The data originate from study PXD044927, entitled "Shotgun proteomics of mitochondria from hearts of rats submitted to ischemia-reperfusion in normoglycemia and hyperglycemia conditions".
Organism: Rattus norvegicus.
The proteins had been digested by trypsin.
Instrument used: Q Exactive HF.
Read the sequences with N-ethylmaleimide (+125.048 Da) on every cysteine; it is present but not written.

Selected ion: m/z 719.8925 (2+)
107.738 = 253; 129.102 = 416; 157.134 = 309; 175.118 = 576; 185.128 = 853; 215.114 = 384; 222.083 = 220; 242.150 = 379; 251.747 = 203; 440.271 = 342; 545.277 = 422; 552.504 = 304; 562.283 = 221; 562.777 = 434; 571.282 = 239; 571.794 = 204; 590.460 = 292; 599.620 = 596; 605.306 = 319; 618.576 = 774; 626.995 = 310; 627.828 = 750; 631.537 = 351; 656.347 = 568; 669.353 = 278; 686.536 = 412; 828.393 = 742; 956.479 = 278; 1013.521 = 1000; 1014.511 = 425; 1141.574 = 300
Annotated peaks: 1013.521: y9, 185.128: b2, 627.828: y11 2+, 828.393: y7, 175.118: y1, 656.347: y5, 562.777: y10-NH3 2+, 242.150: int. LQ, 440.271: y3, 157.134: a2, 1141.574: y10, 956.479: y8, 571.282: y10 2+, 562.283: y10-H2O 2+
Rank 1: ALLQGKGDSEHKR
Est. probability: 0.99
Lower-ranked matches: n/a
Calculated monoisotopic mass: 1437.7688 Da
Precursor error: +1.1 ppm
Share of listed intensity explained: 53%
Protein match: Myosin-9 (Myh9, Q62812)
Location: 1235-1247
Precursor neutral mass: 1437.770 Da
Order taken from the database: A1-L2, G7-D8, S9-E10, H11-K12